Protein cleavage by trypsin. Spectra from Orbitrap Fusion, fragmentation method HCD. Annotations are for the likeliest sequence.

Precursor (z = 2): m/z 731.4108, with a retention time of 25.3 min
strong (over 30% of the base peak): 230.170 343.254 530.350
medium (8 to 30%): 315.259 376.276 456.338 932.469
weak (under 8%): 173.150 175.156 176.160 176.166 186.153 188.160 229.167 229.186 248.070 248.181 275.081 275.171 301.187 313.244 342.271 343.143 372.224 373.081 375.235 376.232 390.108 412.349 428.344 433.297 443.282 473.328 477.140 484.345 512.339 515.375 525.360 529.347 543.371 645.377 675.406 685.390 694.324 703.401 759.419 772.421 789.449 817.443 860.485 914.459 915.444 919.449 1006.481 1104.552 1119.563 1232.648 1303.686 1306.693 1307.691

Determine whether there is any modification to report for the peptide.
Yes. Mods: a TMT 6/10/11-plex tag on the N-terminus, carbamidomethylation on C4 and a TMT 6/10/11-plex tag on K9.

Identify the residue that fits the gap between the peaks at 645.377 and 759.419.
Spacing 114.042 -> asparagine (N), residue mass 114.043.

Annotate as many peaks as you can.
376.276 [y1] | 433.297 [y2] | 530.350 [y3] | 645.377 [y4] | 759.419 [y5] | 919.449 [y6] | 1006.481 [y7] | 1119.563 [y8] | 343.254 [b1] | 456.338 [b2] | 543.371 [b3] | 703.401 [b4] | 817.443 [b5] | 932.469 [b6] | 512.339 [y3-18] | 525.360 [b3-18] | 685.390 [b4-18] | 914.459 [b6-18] | 915.444 [b6-17] | 315.259 [a1] | 428.344 [a2] | 515.375 [a3] | 675.406 [a4] | 789.449 [a5] | 248.070 [internal SC[Carbamidomethyl]] | 275.081 [internal C[Carbamidomethyl]N] | 390.108 [internal C[Carbamidomethyl]ND] | 477.140 [internal SC[Carbamidomethyl]ND] | 230.170 [intact tag]

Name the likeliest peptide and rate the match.
[TMT6plex]-ILSC[Carbamidomethyl]NDPGK[TMT6plex] (0.99)